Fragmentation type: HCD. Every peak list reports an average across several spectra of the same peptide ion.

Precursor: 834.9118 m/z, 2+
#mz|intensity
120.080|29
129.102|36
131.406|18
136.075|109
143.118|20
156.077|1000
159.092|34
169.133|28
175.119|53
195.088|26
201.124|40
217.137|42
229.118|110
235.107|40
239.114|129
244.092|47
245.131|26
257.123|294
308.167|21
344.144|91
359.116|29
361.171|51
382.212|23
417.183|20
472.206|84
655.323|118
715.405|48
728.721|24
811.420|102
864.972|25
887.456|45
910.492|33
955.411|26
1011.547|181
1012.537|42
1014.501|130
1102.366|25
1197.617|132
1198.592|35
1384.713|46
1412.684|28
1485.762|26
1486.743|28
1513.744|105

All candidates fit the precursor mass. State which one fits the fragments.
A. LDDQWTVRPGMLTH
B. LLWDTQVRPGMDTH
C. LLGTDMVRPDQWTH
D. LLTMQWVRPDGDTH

Option A. Matched b and y fragment ions: 13 for A, 5 for B, 4 for C and 4 for D.

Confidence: secure, 99%
Peaks accounted for:
y1 +H	156.077
y2 +T	257.123
y6	655.323
y7 +R	811.420
y8 +V	910.492
y9 +T	1011.547
y10 +W	1197.617
b2 +LD	229.118
b3 +D	344.144
b4 +Q	472.206
b8	1014.501
b12	1412.684
b13 +T	1513.744
y2-H2O	239.114
a2	201.124
a12	1384.713
a13	1485.762
internal-ML-CO	217.137
internal-DQ	244.092
internal-ML	245.131
internal-DDQ	359.116
Imm-W	159.092
y9 isotope	1012.537
a13 isotope	1486.743